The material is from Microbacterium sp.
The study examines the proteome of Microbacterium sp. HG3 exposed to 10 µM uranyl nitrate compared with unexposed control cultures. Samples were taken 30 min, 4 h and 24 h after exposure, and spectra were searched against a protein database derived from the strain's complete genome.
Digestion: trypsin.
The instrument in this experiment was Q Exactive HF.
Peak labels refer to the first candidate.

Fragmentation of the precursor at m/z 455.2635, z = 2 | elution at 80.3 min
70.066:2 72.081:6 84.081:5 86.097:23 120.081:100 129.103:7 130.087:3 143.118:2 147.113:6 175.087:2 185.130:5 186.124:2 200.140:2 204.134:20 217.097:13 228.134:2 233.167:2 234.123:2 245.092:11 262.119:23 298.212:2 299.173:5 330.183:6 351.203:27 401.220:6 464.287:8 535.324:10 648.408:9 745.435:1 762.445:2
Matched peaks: 147.11 is y1 +K, 204.13 is y2 +G, 351.20 is y3 +F, 464.29 is y4 +I, 535.32 is y5 +A, 648.41 is y6 +L, 762.45 is y7 +N, 262.12 is b2 +FN, 129.10 is y1-18, 130.09 is y1-17, 186.12 is y2-18, 245.09 is b2-17, 234.12 is a2, 185.13 is internal-LA, 200.14 is internal-NL-28, 228.13 is internal-NL, 298.21 is internal-LAI, 299.17 is internal-NLA, 84.08 is Imm-K-17, 86.10 is Imm-L/I, 120.08 is Imm-F
Best hit: FNLAIFGK
How sure: firm, 99%
Close rivals: nothing close
Modified residues: none
Intensity explained: 87%
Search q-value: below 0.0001
Neutral mass: 908.512 Da
Stretches of unproven order: none